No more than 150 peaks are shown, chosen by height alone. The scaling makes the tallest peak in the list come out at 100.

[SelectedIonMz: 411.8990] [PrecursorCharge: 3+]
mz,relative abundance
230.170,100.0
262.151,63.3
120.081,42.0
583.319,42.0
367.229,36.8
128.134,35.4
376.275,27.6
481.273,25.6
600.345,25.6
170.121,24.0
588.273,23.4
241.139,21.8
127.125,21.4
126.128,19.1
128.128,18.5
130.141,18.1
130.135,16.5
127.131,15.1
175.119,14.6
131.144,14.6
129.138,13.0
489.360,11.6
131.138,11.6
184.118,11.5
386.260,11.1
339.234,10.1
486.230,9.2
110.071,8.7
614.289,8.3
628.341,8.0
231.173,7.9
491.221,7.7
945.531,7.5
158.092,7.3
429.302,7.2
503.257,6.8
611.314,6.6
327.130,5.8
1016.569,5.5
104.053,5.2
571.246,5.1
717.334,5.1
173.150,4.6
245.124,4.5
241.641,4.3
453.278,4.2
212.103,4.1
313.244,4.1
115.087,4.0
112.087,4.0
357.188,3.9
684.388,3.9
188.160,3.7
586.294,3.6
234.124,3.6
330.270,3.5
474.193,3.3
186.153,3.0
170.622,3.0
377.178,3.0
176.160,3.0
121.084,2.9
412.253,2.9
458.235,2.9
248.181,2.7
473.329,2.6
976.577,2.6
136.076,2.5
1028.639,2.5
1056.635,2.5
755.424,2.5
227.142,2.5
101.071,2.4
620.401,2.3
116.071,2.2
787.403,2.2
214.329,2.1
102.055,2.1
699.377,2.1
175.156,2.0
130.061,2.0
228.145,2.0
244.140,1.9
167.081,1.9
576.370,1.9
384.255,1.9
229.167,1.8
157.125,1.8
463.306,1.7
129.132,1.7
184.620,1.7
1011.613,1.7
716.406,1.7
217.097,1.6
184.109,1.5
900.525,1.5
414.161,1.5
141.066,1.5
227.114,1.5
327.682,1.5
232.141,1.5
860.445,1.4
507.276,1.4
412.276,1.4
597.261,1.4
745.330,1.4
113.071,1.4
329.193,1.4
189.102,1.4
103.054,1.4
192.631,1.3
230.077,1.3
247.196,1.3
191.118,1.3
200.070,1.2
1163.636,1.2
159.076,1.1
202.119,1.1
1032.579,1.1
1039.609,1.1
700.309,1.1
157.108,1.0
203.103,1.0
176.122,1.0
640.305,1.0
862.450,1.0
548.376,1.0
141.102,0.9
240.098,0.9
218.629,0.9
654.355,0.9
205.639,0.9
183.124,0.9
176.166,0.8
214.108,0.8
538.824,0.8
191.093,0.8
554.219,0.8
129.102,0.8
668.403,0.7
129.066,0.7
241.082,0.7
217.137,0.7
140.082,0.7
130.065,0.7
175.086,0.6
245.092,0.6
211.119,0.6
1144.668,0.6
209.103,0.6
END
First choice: RAEEQMLK(+229.16)
P(correct): 65%
Observed mass: 1232.675 Da
Peak labels:
y1 376.275
y2 489.360
y3 620.401
b3 357.188
b4 486.230
b5 614.289
b6 745.330
b2-NH3 211.119
b5-NH3 597.261
a3 329.193
a4 458.235
a5 586.294
a6 717.334
immonium Q 101.071
immonium E 102.055
immonium M 104.053
immonium R-NH3 112.087
intact tag 230.170
tag reporter 126.128
tag reporter 127.125
tag reporter 127.131
tag reporter 128.128
tag reporter 128.134
tag reporter 129.132
tag reporter 129.138
tag reporter 130.135
tag reporter 130.141
tag reporter 131.138
tag reporter 131.144
intact tag 13C 231.173

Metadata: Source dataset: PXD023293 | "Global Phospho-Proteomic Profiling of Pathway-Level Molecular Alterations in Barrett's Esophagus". The sample derives from Homo sapiens. Recorded for this sample: material: esophageal biopsy; multiplexed: Barrett's esophagus, paired adjacent normal and non-Barrett's control biopsies. Peptides were generated by digestion with trypsin. Mass spectrometer used: Q Exactive HF-X. Note that fragments of known charge are reported as if singly charged.